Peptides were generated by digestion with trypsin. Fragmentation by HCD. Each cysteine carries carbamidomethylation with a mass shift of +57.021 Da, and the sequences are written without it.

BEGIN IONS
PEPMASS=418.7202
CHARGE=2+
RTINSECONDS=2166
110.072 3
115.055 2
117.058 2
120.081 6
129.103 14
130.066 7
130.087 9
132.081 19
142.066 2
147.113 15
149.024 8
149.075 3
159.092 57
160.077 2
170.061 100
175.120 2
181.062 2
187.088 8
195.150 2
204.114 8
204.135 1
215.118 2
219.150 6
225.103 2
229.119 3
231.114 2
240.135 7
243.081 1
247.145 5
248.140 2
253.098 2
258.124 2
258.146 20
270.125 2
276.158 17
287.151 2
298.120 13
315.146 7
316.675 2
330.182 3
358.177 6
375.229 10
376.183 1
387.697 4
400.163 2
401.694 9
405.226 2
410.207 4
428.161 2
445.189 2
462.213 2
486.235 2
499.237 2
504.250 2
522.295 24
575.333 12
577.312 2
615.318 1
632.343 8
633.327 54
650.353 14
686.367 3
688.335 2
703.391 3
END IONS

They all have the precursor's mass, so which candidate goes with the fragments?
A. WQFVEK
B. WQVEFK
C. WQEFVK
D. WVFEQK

WQFVEK, choice A. Matched b and y fragment ions: 7 for A, 4 for B, 4 for C and 2 for D.

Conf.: 99%
Annotation: 159.092 [W immonium], 633.327 [y5-17], 522.295 [y4], 258.146 [y2-18], 276.158 [y2], 147.113 [y1], 650.353 [y5], 129.103 [y1-18], 298.120 [b2-17], 375.229 [y3], 130.087 [y1-17], 632.343 [y5-18], 315.146 [b2], 120.081 [F immonium], 219.150 [int(FV-28)], 247.145 [int(FV)], 410.207 [precursor-17^2], 229.119 [int(VE)], 462.213 [b3], 504.250 [int(QFVE)], 316.675 [y5-18^2], 445.189 [b3-17], 287.151 [a2]